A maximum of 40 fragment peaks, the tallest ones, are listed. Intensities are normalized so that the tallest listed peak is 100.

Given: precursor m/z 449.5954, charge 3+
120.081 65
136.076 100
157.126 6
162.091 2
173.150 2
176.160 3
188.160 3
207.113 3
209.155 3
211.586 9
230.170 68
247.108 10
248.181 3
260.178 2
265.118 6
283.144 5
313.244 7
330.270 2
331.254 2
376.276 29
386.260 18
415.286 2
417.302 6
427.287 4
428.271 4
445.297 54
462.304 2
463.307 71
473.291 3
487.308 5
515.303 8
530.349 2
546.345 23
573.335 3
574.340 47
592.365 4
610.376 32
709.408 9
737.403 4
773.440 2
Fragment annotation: imm F at 120.081; imm Y at 136.076; whole tag at 230.170; y1 at 376.276; a2 at 417.302; b2-H2O at 427.287; b2-NH3 at 428.271; b2 at 445.297; y2 at 463.307; internal-K(+229.16)E at 487.308; a3 at 546.345; b3 at 574.340; y3-H2O at 592.365; y3 at 610.376; a4 at 709.408; b4 at 737.403; y4 at 773.440
Top hit: SK(+229.16)EYFSK(+229.16) (0.99)
PTMs: a TMT 6/10/11-plex tag on K2 and a TMT 6/10/11-plex tag on K7; Chemical formula: C57[13C]8H101N11[15N]2O17; Share of listed intensity explained: 83%; Cleavages seen: 5 of 6; Observed mass: 1345.764 Da

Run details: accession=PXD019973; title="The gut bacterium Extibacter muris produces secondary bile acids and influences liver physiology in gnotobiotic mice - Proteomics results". The sample material stems from Mus musculus. Experimental condition: material: liver. The peptides result from digestion with trypsin. Acquired on Q Exactive HF.